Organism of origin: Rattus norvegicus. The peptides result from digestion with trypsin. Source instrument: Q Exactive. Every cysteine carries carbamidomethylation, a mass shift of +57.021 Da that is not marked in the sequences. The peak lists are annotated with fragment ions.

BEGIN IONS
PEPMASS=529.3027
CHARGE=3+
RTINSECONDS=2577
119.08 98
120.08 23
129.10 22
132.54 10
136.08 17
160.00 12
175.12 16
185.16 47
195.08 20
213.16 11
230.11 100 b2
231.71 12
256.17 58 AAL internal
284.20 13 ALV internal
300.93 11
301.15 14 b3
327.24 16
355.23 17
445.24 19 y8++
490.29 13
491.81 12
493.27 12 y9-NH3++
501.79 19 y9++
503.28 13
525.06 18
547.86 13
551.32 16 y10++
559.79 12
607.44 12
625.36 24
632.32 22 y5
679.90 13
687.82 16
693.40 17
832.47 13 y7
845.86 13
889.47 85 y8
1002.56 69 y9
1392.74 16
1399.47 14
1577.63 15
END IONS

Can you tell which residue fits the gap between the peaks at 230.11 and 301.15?
gap=71.04; residue=alanine (A); residue mass=71.04

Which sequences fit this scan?
TQAALVLGSLEARKE
Probability correct: 99%

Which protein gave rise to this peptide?
Formimidoyltransferase-cyclodeaminase (Ftcd, O88618), residues 527 to 541.